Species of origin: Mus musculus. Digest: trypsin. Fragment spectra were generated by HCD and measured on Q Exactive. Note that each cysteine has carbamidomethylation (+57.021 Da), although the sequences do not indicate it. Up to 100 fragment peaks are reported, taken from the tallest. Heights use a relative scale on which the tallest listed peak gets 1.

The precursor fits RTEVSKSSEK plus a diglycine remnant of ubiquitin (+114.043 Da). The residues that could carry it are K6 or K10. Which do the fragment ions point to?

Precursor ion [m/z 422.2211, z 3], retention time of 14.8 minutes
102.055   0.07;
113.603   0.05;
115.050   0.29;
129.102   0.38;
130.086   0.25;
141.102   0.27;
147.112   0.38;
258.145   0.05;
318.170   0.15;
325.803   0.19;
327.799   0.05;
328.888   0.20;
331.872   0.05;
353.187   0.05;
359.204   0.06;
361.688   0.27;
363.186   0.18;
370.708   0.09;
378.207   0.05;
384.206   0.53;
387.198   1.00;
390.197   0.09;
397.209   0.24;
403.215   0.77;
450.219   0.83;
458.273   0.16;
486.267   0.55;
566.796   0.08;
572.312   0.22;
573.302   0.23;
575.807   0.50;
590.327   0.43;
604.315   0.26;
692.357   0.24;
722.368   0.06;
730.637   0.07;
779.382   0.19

Localized to K6: RTEVSK(gg)SSEK. y1 at 147.112, y3 at 363.186 and y4 at 450.219 can be matched with the modification on K6, but not with it on K10.

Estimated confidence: near certain
What each peak is: 102.055 immonium E; 129.102 y1-H2O; 130.086 y1-NH3; 147.112 y1; 258.145 y2-H2O; 359.204 a3; 363.186 y3; 387.198 b3; 390.197 y6^2; 450.219 y4; 458.273 a4; 486.267 b4; 573.302 b5; 692.357 y5; 779.382 y6